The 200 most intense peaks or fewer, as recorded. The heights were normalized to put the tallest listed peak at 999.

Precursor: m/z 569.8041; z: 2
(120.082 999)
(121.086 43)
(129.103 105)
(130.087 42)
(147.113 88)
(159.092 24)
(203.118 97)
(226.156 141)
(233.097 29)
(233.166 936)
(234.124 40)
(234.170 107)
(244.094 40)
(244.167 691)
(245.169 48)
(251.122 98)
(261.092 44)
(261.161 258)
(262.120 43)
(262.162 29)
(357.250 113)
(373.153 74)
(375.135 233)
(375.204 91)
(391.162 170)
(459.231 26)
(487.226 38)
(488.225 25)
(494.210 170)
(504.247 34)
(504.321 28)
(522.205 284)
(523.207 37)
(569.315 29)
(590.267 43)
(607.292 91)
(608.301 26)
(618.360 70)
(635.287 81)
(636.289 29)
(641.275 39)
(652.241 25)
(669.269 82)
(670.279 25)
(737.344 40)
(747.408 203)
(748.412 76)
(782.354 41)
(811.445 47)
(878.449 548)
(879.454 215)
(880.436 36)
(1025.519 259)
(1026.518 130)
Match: IFMENFLPK [99%]
Formula: C55H83N11O13S; Theoretical neutral mass: 1137.5893 Da; Mass error: +3.9 ppm; Share of listed intensity explained: 89%; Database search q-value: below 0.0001; Order not fixed by the main ion series: none
Explained peaks:
* 120.082 = immonium F
* 121.086 = immonium F isotope
* 129.103 = y1-H2O+
* 130.087 = y1-NH3+
* 147.113 = y1+
* 226.156 = y2-H2O+
* 233.097 = internal ME-CO
* 233.166 = a2+
* 234.124 = internal NF-CO
* 234.170 = a2+ isotope
* 244.094 = internal EN
* 244.167 = y2+
* 245.169 = y2+ isotope
* 261.092 = internal ME
* 261.161 = b2+
* 262.120 = internal NF
* 262.162 = b2+ isotope
* 357.250 = y3+
* 373.153 = internal ENF-H2O
* 375.135 = internal MEN
* 375.204 = internal NFL
* 391.162 = internal ENF
* 504.247 = internal ENFL
* 504.321 = y4+
* 522.205 = internal FMEN
* 523.207 = internal FMEN isotope
* 607.292 = a5+
* 608.301 = a5+ isotope
* 618.360 = y5+
* 635.287 = b5+
* 636.289 = b5+ isotope
* 747.408 = y6+
* 748.412 = y6+ isotope
* 782.354 = b6+
* 878.449 = y7+
* 879.454 = y7+ isotope
* 1025.519 = y8+
* 1026.518 = y8+ isotope

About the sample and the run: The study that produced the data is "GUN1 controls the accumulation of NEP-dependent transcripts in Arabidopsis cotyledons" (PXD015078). The biological source of the sample is Arabidopsis thaliana. The sample: strain: Col-0; genotype: wild type; material: seedlings (cotyledons); treatment: lincomycin; time: 6 days after sowing; extract: soluble protein fraction. Protein cleavage by trypsin. The mass spectrometer used for acquisition was Q Exactive.